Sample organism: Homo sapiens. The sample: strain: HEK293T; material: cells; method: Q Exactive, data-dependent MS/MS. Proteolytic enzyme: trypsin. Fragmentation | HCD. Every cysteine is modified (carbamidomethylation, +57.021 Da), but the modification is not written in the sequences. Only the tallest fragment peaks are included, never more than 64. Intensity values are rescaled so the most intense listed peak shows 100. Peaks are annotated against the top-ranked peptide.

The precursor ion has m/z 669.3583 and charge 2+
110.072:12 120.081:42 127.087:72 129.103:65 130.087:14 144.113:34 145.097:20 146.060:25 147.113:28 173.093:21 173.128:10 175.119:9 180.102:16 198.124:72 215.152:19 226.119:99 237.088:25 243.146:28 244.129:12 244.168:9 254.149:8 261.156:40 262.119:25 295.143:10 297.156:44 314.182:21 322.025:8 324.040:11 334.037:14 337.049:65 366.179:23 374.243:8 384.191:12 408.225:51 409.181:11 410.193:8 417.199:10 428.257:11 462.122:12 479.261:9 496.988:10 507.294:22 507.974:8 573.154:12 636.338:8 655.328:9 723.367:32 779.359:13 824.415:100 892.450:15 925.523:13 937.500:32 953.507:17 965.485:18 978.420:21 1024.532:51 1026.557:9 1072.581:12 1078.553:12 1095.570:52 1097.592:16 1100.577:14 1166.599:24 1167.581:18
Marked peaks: F immonium at 120.081 | y1-H2O at 129.103 | y1-NH3 at 130.087 | a1 at 144.113 | y1 at 147.113 | a2 at 215.152 | b2-NH3 at 226.119 | b2 at 243.146 | y2-NH3 at 244.129 | y2 at 261.156 | int FN at 262.119 | b3-NH3 at 297.156 | b3 at 314.182 | b4-NH3 at 384.191 | y3 at 408.225 | int TSEV at 417.199 | y4 at 507.294 | y5 at 636.338 | y6 at 723.367 | y7 at 824.415 | y8 at 937.500 | y9 at 1024.532 | y10-NH3 at 1078.553 | y10 at 1095.570 | y11 at 1166.599
Possible peptides:
#1 (carb)-KAASITSEVFNK [99%]
Monoisotopic mass: 1336.6987 Da | From protein: FACT complex subunit SPT16 (SUPT16H, Q9Y5B9) | Order not shown by the fragments: none